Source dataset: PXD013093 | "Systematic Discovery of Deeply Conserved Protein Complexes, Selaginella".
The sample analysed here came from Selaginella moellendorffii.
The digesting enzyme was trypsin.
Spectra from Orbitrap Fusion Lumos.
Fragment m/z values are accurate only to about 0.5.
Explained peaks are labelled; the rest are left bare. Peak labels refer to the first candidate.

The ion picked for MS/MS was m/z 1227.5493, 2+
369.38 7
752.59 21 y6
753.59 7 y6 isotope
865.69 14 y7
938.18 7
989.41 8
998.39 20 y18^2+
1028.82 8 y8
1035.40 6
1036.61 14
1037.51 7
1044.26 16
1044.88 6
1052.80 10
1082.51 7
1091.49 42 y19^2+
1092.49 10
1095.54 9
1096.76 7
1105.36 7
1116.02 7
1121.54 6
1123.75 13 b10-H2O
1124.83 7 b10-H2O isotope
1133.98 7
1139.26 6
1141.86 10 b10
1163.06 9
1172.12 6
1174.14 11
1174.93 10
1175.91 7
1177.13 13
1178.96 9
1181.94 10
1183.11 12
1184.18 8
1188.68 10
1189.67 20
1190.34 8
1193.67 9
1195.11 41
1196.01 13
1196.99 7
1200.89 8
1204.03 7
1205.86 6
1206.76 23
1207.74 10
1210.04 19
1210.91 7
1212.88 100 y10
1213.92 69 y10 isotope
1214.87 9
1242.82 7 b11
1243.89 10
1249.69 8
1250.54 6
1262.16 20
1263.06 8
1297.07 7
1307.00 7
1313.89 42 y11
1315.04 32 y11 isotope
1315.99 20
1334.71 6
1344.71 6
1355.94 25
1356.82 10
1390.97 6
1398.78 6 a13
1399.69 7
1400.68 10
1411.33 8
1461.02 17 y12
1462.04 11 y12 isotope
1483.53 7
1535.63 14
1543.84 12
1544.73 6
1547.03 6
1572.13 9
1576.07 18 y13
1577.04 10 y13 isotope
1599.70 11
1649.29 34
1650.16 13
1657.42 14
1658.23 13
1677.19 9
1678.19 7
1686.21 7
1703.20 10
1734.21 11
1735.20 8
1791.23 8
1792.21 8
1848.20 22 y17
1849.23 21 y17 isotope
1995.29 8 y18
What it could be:
1) SWWFGGGTDFTPSYIFDEDVK	0.99
Modifications: none | Elemental formula: C117H152N24O35 | Calculated monoisotopic mass: 2453.0852 Da | Source protein: coproporphyrinogen oxidase (SELMODRAFT_131328, D8T3V0) | Residues the ladder does not order: S1-W2, G5-T8, P12-S13, F16-K21